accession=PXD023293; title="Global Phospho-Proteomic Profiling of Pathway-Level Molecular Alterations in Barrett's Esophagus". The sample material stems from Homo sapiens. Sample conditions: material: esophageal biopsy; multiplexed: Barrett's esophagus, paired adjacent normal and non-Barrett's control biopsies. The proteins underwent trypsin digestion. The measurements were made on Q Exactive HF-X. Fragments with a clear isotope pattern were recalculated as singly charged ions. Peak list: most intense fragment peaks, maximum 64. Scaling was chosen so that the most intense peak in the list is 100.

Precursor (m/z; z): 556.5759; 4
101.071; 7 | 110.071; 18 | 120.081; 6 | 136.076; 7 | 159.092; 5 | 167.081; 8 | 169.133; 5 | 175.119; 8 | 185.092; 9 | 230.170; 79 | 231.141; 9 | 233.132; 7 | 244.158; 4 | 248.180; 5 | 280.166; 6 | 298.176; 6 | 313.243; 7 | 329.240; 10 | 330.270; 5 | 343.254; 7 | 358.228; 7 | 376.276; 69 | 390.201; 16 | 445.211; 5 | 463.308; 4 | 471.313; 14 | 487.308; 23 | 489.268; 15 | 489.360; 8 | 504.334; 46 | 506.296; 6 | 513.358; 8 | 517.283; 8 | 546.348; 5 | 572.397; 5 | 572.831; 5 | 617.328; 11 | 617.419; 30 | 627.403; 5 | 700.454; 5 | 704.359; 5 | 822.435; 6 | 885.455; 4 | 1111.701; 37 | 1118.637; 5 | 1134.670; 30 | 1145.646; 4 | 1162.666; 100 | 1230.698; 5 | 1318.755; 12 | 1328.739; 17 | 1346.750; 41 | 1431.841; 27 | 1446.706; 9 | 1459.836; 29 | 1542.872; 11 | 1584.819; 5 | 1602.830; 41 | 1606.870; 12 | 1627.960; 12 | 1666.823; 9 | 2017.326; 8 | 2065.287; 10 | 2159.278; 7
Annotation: 376.276 = y1, 504.334 = y2, 617.419 = y3, 390.201 = b1, 489.268 = b2, 617.328 = b3, 704.359 = b4, 1162.666 = b6, 1346.750 = b8, 1459.836 = b9, 1606.870 = b10, 487.308 = y2-NH3, 244.158 = y2-NH3(2+), 700.454 = y4-CH4SO, 1145.646 = b6-NH3, 572.831 = b6-H2O(2+), 1328.739 = b8-H2O, 1542.872 = b10-CH4SO, 1134.670 = a6, 1318.755 = a8, 1431.841 = a9, 167.081 = int(PS-H2O), 185.092 = int(PS), 280.166 = int(PSL-H2O), 298.176 = int(PSL), 445.211 = int(PSLM(+15.99)), 546.348 = int(STK(+229.16)), 101.071 = immonium Q, 230.170 = cleaved tag
Call: (+229.16)-C(+57.02)VQSTK(+229.16)PSLM(+15.99)IQK(+229.16)
ID confidence: high, 99%
Runners-up: n/a
Formula: C88[13C]12H174N21[15N]3O27S2; Theoretical neutral mass: 2222.2735 Da; Precursor error: +0.4 ppm; Share of listed intensity explained: 66%; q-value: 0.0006; Protein: Apolipoprotein B-100 (APOB, P04114); Protein's organism: Homo sapiens; Measured neutral mass: 2222.274 Da